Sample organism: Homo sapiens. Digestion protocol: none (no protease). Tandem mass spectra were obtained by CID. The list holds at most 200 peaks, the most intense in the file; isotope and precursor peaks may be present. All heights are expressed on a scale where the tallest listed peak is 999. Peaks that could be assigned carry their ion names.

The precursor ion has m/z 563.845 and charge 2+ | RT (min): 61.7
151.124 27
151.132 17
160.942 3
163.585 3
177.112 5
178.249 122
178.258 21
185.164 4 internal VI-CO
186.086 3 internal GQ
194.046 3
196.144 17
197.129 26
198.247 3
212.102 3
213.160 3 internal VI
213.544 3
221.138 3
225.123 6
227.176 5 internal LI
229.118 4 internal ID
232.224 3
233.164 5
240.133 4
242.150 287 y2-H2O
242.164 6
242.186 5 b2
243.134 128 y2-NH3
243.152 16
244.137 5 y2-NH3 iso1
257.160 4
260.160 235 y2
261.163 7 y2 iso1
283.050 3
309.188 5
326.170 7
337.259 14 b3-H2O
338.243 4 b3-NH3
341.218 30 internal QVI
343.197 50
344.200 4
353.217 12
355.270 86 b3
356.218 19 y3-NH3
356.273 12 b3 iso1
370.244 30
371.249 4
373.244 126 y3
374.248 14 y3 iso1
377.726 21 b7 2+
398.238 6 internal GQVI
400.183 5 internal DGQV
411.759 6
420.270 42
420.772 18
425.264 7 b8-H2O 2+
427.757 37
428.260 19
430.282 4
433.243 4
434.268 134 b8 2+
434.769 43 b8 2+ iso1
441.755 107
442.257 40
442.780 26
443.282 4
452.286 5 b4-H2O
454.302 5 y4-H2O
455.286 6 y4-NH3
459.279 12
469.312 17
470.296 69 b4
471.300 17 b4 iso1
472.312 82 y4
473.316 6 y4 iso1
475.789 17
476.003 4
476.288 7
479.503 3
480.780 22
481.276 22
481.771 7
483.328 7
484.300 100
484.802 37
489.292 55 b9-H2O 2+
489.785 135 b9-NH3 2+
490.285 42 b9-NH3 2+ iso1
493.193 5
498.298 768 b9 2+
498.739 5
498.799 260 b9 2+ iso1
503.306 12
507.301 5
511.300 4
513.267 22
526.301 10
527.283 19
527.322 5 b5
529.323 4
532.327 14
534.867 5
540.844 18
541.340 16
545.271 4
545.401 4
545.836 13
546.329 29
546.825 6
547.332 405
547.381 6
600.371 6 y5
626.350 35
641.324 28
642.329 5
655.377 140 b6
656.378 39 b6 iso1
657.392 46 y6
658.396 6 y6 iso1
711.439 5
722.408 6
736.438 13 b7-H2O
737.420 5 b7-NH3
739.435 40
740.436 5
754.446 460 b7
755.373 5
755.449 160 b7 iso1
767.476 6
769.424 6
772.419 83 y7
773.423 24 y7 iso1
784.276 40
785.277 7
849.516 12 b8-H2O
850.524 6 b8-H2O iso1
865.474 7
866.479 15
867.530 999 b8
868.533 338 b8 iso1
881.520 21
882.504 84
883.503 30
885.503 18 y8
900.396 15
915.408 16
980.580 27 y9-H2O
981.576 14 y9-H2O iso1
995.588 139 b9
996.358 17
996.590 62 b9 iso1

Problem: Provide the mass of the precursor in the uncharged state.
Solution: Applying (m/z − 1.00728) × 2 yields 1125.675 Da.

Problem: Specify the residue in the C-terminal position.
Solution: L/I (leucine or isoleucine).

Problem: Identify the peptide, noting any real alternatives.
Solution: KLIDGQVIQL (99%)